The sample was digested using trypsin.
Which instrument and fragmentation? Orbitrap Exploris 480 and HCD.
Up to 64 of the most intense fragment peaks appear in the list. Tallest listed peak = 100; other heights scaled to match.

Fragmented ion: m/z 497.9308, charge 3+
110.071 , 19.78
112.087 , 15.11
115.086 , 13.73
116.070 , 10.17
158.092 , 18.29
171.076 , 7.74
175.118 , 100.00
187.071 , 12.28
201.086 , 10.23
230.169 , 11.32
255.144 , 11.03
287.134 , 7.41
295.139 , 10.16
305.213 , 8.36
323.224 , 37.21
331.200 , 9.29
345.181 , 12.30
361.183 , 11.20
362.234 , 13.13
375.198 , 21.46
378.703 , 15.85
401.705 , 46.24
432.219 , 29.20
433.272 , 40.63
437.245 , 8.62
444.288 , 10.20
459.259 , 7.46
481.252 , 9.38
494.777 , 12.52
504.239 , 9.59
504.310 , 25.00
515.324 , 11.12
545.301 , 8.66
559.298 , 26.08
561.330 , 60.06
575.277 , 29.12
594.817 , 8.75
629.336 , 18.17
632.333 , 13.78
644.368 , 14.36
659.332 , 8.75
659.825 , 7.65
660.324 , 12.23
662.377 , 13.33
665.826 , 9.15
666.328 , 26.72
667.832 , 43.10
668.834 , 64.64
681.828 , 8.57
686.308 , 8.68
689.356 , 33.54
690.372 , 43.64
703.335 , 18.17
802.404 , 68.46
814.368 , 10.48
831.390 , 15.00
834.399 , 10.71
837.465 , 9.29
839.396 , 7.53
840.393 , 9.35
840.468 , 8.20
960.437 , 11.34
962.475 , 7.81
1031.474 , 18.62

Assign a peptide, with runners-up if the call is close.
[TMTpro]-RAQ[Deamidated]QQAEAER, probability 0.99

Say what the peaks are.
175.12 [y1], 375.20 [y3], 504.24 [y4], 575.28 [y5], 703.34 [y6], 831.39 [y7], 960.44 [y8], 1031.47 [y9], 331.20 [b3++], 459.26 [b5++], 494.78 [b6++], 559.30 [b7++], 594.82 [b8++], 659.33 [b9++], 158.09 [y1-NH3], 287.13 [y2-NH3], 686.31 [y6-NH3], 814.37 [y7-NH3], 515.32 [b2-NH3], 644.37 [b3-NH3], 112.09 [immonium R-NH3], 305.21 [intact tag]

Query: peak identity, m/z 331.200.
Peak at m/z 331.200, assigned b3++: the first 3 residues (RAQ), charge 2+.

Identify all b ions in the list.
b3, b5, b6, b7, b8 and b9.

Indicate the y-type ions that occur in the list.
y1, y3, y4, y5, y6, y7, y8 and y9.